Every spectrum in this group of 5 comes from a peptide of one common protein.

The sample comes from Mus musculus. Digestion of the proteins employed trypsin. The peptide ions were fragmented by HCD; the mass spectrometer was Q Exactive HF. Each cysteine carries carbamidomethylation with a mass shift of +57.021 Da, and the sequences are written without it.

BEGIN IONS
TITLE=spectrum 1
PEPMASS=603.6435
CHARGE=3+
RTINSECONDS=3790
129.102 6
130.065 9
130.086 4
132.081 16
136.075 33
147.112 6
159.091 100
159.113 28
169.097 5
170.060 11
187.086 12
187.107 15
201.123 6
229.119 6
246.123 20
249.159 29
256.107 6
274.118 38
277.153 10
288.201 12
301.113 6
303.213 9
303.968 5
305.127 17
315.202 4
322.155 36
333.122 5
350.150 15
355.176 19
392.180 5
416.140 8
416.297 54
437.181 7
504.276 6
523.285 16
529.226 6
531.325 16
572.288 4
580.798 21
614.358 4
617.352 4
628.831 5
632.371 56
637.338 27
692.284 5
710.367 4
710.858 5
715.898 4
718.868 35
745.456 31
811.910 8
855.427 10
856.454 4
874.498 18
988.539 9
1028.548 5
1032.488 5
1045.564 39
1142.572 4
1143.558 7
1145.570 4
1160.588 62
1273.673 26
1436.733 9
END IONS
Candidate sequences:
#1 VSWYLDGNEITDLRK, 0.99
Marked peaks:
ion	m/z
immonium W	159.091
y10+	1160.588
y5+	632.371
y3+	416.297
y9+	1045.564
internal SW	274.118
internal WY-CO	322.155
y12++	718.868
immonium Y	136.075
y6+	745.456
internal YL-CO	249.159
a2+	159.113
y11++	637.338
y11+	1273.673
y10++	580.798
internal SW-CO	246.123
b3-H2O+	355.176
y7+	874.498
y9++	523.285
y4+	531.325
b2+	187.107
internal WY	350.150
y14++	855.427
internal YL	277.153
y12+	1436.733
y2+	303.213
y8+	988.539
internal DGNE	416.140
y13++	811.910
internal SWY	437.181
y10-NH3+	1143.558
y1+	147.112
y1-H2O+	129.102
internal LD-CO	201.123
internal GNE	301.113
internal LD	229.119
internal SW-H2O	256.107
internal YLD	392.180
y11-NH3++	628.831
b2-H2O+	169.097
y5-H2O+	614.358
y1-NH3+	130.086
y10-H2O+	1142.572
y10-NH3++	572.288

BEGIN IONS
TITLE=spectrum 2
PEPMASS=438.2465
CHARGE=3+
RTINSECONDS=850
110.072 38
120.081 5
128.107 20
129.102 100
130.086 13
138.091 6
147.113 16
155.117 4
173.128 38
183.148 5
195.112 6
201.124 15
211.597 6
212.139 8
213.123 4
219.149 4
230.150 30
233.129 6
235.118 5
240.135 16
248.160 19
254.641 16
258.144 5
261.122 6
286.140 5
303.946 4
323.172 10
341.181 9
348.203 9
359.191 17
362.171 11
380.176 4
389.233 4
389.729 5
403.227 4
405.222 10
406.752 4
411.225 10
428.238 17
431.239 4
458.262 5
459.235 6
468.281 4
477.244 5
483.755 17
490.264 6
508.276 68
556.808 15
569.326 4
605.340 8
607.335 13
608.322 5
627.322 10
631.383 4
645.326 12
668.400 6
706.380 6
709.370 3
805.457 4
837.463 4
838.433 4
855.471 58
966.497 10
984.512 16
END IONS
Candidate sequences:
#1 VTKEPIHPYTK, 0.99
Marked peaks:
ion	m/z
y1-H2O+	129.102
y4+	508.276
y7+	855.471
immonium H	110.072
a2+	173.128
y2-H2O+	230.150
y2+	248.160
y8-H2O++	483.755
y7++	428.238
internal TKE	359.191
y4++	254.641
internal KE-H2O	240.135
y1+	147.113
y8+	984.512
y9++	556.808
b2+	201.124
y1-NH3+	130.086
y10++	607.335
y5+	645.326
internal PYT	362.171
y10+++	405.222
y8-H2O+	966.497
y3+	411.225
y5-H2O+	627.322
y5++	323.172
internal PIH	348.203
internal TKE-H2O	341.181
y4-H2O+	490.264
internal PY	261.122
b6+	668.400
internal PY-CO	233.129
internal HP	235.118
b4+	458.262
internal KE	258.144
internal EPIH	477.244
internal PIHPY	608.322
b7++	403.227
internal KEPI	468.281
b7+	805.457
y7-NH3+	838.433
y7-H2O+	837.463
internal PIHPYT	709.370

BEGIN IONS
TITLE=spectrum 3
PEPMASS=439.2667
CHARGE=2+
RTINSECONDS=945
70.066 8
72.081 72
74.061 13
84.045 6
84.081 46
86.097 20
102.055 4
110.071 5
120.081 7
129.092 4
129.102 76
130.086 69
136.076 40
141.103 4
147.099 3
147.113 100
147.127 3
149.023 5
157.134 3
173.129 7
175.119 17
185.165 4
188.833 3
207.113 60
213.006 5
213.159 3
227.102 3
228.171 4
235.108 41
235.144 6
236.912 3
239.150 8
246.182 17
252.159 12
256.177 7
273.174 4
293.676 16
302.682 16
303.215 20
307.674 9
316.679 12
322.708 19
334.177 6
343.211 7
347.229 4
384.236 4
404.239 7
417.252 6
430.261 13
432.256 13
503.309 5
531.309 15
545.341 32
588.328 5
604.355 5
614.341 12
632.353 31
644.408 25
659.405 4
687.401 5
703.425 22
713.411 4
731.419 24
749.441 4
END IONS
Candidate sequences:
#1 VRQFTVK, 0.98
Marked peaks:
ion	m/z
y1+	147.113
y1-H2O+	129.102
immonium V	72.081
y1-NH3+	130.086
immonium K-NH3	84.081
b5+	632.353
b6+	731.419
a6+	703.425
y2+	246.182
b4+	531.309
immonium T	74.061
precursor-H2O++	430.261
b5-H2O+	614.341
b5++	316.679
b5-H2O++	307.674
b2-NH3+	239.150
b2+	256.177
immonium F	120.081
immonium Q-NH3	84.045
a4+	503.309
a5+	604.355
b3+	384.236
y3+	347.229
b6-H2O+	713.411
y2-H2O+	228.171
Probably co-isolated: AYVLEKR, charge 2, m/z 439.76; its peaks: y1+ 175.119, b2+ 235.108, y2+ 303.215, b3+ 334.177, y3+ 432.256, y4+ 545.341, y5+ 644.408

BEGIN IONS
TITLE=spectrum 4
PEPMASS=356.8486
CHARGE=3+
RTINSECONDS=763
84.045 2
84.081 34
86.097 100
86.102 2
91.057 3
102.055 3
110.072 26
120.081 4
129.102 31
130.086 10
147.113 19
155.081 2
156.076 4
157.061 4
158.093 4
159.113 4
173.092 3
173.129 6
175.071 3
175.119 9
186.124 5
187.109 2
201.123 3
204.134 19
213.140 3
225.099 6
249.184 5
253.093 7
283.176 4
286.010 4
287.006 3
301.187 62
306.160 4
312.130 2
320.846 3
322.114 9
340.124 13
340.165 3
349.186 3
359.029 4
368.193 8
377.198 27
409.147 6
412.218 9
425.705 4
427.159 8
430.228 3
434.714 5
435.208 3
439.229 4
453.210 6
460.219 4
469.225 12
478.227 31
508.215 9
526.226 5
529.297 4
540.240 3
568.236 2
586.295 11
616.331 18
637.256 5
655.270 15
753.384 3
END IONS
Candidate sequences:
#1 LSDHSVEPGK, 0.99
Marked peaks:
ion	m/z
immonium L/I	86.097
y3+	301.187
immonium K-NH3	84.081
y9++	478.227
y1-H2O+	129.102
y7++	377.198
immonium H	110.072
y2+	204.134
y1+	147.113
y6+	616.331
internal SDH	340.124
y9-H2O++	469.225
y1-NH3+	130.086
internal SDH-H2O	322.114
y4-H2O+	412.218
internal SDHS	427.159
y7-H2O++	368.193
internal DH	253.093
a2+	173.129
b4+	453.210
internal HS	225.099
y2-H2O+	186.124
y8++	434.714
y5+	529.297
y3-H2O+	283.176
y8-H2O++	425.705
y7+	753.384
immonium E	102.055
y4+	430.228
b2+	201.123
b5+	540.240
internal PG	155.081
immonium E-H2O	84.045
y2-NH3+	187.109

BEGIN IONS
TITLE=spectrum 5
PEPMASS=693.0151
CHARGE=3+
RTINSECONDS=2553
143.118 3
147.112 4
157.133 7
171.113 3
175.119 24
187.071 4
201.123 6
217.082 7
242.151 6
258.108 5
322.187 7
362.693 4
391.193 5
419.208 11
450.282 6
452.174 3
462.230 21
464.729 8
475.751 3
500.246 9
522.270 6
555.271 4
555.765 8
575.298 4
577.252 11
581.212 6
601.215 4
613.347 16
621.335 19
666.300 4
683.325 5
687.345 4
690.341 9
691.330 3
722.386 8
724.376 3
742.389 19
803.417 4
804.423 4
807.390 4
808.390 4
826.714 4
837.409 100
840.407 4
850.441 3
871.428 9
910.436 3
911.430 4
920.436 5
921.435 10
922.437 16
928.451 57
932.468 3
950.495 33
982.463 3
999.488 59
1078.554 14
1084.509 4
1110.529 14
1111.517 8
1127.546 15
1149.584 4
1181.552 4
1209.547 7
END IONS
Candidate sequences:
#1 TRYTVTDLQAGEEYKFR, 0.99
Marked peaks:
ion	m/z
b7+	837.409
y8+	999.488
y7+	928.451
b8+	950.495
y1+	175.119
b5+	621.335
y5+	742.389
y4+	613.347
y9+	1127.546
b9+	1078.554
y9-NH3+	1110.529
b7++	419.208
y8++	500.246
y6+	871.428
y9-NH3++	555.765
y7++	464.729
b6+	722.386
y2+	322.187
internal TD	217.082
y3+	450.282
b4+	522.270
internal LQ	242.151
internal TV	201.123
internal AGE	258.108
b10+	1149.584
precursor-NH3+++	687.345
internal GE	187.071
y9-H2O++	555.271
y7-NH3+	911.430
y5-H2O++	362.693
b10++	575.298
y8-NH3+	982.463
b8++	475.751
y5-H2O+	724.376

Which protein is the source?
Titin (Ttn, A2ASS6).